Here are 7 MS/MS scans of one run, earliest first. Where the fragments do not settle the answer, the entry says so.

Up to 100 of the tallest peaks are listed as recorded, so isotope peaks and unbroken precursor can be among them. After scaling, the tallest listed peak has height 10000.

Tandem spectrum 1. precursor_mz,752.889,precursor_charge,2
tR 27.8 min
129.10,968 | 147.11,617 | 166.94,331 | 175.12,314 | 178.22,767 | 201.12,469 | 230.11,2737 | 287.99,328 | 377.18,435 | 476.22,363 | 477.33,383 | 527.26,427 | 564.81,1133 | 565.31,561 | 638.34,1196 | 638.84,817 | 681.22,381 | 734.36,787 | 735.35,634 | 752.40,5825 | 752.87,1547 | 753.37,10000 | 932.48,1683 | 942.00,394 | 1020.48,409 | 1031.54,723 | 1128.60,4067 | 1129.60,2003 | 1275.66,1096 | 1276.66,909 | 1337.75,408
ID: TQFPVSTESQKPR (confidence 0.90)
Identified fragments: y1 = 175.12 | b2 = 230.11 | b3 = 377.18 | y10^2+ = 564.81 | y10^2+ isotope = 565.31 | y11^2+ = 638.34 | y11^2+ isotope = 638.84 | y8 = 932.48 | y9 = 1031.54 | y10 = 1128.60 | y10 isotope = 1129.60 | y11 = 1275.66 | y11 isotope = 1276.66

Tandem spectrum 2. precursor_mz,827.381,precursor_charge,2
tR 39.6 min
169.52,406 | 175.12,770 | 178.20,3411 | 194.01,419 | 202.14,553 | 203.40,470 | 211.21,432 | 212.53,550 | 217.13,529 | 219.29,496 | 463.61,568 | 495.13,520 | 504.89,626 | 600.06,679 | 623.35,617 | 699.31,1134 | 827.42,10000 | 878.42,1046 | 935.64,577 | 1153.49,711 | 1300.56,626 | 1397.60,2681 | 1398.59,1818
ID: KQPFC(cam)DGSHFFQR (confidence 0.90)
Identified fragments: y1 = 175.12 | y11^2+ = 699.31 | y7 = 878.42 | y9 = 1153.49 | y10 = 1300.56 | y11 = 1397.60 | y11 isotope = 1398.59

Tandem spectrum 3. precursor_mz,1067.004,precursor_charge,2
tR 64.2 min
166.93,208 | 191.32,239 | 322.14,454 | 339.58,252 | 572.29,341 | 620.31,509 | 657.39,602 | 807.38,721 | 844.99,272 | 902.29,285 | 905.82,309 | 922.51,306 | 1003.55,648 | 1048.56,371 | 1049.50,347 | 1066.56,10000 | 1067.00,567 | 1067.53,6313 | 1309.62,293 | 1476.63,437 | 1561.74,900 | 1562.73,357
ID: SAYLHPQQFDC(cam)EPGVLGSK (confidence 0.60); or another sequence or form (confidence 0.40)
Identified fragments: b3 = 322.14 | b5 = 572.29 | y7 = 657.39 | b12 = 1476.63 | y14 = 1561.74

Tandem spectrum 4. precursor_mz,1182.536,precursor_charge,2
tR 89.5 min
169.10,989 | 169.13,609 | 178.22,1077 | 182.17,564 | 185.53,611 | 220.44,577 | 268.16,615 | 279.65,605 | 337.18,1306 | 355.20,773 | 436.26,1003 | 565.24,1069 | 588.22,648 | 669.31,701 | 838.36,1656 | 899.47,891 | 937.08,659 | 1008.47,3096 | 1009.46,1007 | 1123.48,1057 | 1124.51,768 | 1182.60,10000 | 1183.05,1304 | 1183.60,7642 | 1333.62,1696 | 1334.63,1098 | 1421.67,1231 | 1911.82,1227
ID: APVSVSC(cam)GGESPLDGIC(cam)LSESDK (confidence 0.90)
Identified fragments: b2 = 169.10 | b3 = 268.16 | b4-H2O = 337.18 | b4 = 355.20 | b5-H2O = 436.26 | y5 = 565.24 | y7 = 838.36 | y9 = 1008.47 | y10 = 1123.48 | y12 = 1333.62 | y12 isotope = 1334.63

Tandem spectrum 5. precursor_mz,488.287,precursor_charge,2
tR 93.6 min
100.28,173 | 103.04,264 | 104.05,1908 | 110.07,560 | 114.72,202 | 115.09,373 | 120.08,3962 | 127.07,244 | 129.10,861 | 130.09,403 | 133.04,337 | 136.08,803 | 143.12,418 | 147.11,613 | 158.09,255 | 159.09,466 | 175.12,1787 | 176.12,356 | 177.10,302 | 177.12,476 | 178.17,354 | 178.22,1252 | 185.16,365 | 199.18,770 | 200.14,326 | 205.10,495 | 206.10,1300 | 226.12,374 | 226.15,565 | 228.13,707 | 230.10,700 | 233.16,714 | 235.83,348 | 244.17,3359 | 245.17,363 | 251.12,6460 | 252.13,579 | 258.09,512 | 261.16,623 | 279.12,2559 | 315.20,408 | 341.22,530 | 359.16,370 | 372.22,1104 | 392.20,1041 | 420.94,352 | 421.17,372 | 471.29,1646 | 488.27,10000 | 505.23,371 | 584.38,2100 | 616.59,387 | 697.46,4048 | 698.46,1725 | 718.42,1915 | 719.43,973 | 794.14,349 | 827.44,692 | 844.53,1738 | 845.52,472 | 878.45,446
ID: MFLLVGAPK (confidence 0.99)
Identified fragments: imm(M) = 104.05 | imm(F) = 120.08 | y1-H2O = 129.10 | y1-NH3 = 130.09 | y1 = 147.11 | GAP internal = 226.12 | y2-H2O = 226.15 | VGA internal = 228.13 | FL-CO internal = 233.16 | y2 = 244.17 | y2 isotope = 245.17 | a2 = 251.12 | a2 isotope = 252.13 | FL internal = 261.16 | b2 = 279.12 | y3 = 315.20 | LVGA internal = 341.22 | y4 = 372.22 | b3 = 392.20 | y5 = 471.29 | y6 = 584.38 | y7 = 697.46 | y7 isotope = 698.46 | y8 = 844.53 | y8 isotope = 845.52

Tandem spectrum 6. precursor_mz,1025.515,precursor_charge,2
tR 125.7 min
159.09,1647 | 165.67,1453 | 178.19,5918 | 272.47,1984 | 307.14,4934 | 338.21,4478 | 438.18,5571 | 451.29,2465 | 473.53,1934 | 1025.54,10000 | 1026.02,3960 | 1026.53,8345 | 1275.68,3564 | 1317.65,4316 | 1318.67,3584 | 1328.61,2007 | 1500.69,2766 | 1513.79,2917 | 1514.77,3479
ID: (pyro)-QLILVGDHC(cam)QLGPVVMC(cam)K (confidence 0.90)
Identified fragments: y2 = 307.14 | b3 = 338.21 | y3 = 438.18 | b4 = 451.29 | b12 = 1317.65 | y11 = 1328.61 | y13 = 1500.69 | b14 = 1513.79

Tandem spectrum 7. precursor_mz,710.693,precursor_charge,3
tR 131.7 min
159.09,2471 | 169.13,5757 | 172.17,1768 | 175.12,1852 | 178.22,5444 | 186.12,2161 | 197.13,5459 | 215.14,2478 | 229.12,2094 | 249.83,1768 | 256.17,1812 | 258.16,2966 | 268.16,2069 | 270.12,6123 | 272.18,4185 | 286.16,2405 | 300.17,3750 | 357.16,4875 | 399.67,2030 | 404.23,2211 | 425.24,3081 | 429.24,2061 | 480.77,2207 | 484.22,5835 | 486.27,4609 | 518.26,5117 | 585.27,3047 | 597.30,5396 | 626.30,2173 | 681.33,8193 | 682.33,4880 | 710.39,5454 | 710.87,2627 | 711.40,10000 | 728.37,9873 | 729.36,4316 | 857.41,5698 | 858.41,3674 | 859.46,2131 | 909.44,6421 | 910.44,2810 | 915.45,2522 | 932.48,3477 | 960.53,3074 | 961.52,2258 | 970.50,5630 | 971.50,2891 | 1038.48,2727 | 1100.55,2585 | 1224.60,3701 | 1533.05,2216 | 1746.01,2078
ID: WLLYPMQVELEGGQGPGQK (confidence 0.90)
Identified fragments: imm(W) = 159.09 | a2 = 272.18 | b2 = 300.17 | PMQ internal = 357.16 | y4 = 429.24 | y5 = 486.27 | PMQVE internal = 585.27 | y6-NH3 = 597.30 | y8 = 728.37 | y9 = 857.41 | y9 isotope = 858.41 | b7-NH3 = 915.45 | b7 = 932.48 | y10 = 970.50 | y10 isotope = 971.50

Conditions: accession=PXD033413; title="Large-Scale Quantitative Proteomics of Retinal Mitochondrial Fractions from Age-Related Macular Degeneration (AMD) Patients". Organism of origin: Homo sapiens. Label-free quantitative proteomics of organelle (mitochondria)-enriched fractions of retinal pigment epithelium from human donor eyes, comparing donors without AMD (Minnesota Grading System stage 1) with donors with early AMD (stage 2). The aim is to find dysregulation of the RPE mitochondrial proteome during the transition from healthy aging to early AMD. Recorded for this sample: material: retinal pigment epithelium, organelle-enriched fraction; clinical group: no AMD (Minnesota Grading System stage 1). Proteolysis was carried out with trypsin. Data acquired on Orbitrap Fusion Lumos.